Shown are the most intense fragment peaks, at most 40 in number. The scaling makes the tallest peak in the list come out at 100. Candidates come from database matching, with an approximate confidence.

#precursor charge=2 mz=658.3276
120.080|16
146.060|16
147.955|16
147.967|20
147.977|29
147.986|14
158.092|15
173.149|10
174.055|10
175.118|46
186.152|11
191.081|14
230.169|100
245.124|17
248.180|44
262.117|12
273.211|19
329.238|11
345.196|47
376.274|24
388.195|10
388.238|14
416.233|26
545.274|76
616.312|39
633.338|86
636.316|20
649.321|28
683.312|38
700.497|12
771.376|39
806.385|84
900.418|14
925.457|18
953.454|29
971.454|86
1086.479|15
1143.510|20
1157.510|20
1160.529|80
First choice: [+229.1629]-DAEAW[+3.9949]FTSR [fairly confident]
Modified residues: a TMT 6/10/11-plex tag on the N-terminus and oxidation to kynurenine on W5 | Elemental formula: C55[13C]4H87N14[15N]O19 | Theoretical neutral mass: 1314.6407 Da | Mass error: -0.1 ppm | Cleavages seen: 7 of 8
Annotated peaks: imm F (120.080), y1-NH3+ (158.092), y1+ (175.118), cleaved tag (230.169), y2-NH3+ (245.124), int AW[+3.9949] (262.117), b1+ (345.196), a2+ (388.238), b2+ (416.233), b3+ (545.274), b4+ (616.312), prec-H2O++ (649.321), y5-NH3+ (683.312), y6+ (771.376), b5+ (806.385), y7+ (900.418), a6+ (925.457), b6+ (953.454), y8+ (971.454)

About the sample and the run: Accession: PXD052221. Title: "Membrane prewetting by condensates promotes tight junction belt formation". Taxon: Canis lupus familiaris. Sample details: strain: MDCK-II. The enzyme used for digestion was trypsin. The experiment used Orbitrap Fusion Lumos as its mass spectrometer.